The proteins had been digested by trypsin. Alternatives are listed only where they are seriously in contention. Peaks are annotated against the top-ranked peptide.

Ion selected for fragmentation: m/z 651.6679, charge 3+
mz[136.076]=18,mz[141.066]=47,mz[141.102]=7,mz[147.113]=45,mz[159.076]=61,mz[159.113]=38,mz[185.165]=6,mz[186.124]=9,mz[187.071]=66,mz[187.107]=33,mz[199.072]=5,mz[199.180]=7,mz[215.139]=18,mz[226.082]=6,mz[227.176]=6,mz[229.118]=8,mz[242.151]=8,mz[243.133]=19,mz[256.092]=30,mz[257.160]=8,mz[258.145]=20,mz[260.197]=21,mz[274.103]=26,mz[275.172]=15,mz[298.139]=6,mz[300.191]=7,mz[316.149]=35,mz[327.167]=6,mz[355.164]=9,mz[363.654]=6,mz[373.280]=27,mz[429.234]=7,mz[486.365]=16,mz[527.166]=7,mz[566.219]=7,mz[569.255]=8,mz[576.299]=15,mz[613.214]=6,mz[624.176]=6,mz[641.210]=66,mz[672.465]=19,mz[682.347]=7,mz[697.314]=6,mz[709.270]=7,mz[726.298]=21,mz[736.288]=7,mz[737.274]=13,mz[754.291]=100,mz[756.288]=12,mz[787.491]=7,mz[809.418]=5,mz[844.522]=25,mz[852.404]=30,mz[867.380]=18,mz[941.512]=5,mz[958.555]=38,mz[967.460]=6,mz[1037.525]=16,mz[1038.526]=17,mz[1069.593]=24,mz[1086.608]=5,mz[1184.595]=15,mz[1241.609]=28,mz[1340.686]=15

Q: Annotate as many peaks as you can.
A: b6 (754.291); b5 (641.210); y1 (147.113); y9 (958.555); y3 (373.280); y10-NH3 (1069.593); y2 (260.197); a6 (726.298); y6 (672.465); b7 (867.380); y4 (486.365); int. SVI (300.191); y7 (787.491); b4 (527.166); b6-H2O (736.288); b5-NH3 (624.176); a5 (613.214); y10 (1086.608)

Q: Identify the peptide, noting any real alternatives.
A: DC(cam)HNNLLQNGDSVILIK - 99%
Looks chimeric with: GESVELVGFGKFETAEQK (3+, m/z 652.33): b2 (187.071); b3 (274.103); y2 (275.172); y5 (576.299); y7 (852.404); y9 (1037.525); y10 (1184.595); y11 (1241.609); y12 (1340.686)